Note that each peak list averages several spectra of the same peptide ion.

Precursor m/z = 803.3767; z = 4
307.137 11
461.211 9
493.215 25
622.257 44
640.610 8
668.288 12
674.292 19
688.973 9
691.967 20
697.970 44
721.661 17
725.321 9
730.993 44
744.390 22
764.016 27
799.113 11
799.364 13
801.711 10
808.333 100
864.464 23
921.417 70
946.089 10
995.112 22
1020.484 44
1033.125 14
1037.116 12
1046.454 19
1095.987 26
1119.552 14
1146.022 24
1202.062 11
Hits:
#1 LNFDAFHGDKDHGGVHDGTAVVLWEWC(cam)K, 90%
Modified residues: carbamidomethylation on C27
Elemental formula: C145H204N40O42S
Calculated monoisotopic mass: 3209.4778 Da
Explained intensity: 83%
Stretches of unproven order: D4-G18, C27-K28
Explained peaks:
m/z 307.137: y2
m/z 493.215: y3
m/z 622.257: y4
m/z 808.333: y5
m/z 921.417: y6
m/z 461.211: y6++
m/z 1020.484: y7
m/z 1119.552: y8
m/z 946.089: y25+++
m/z 995.112: y26+++
m/z 1033.125: y27+++
m/z 640.610: b18+++
m/z 674.292: b19+++
m/z 1046.454: b20++
m/z 697.970: b20+++
m/z 1095.987: b21++
m/z 730.993: b21+++
m/z 764.016: b22+++
m/z 1202.062: b23++
m/z 801.711: b23+++
m/z 1146.022: y20-H2O++
m/z 799.113: precursor-NH3++++
m/z 799.364: precursor-NH3++++ M+1

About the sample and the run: The sample originates from Zea mays. Tandem mass spectra were obtained by CID.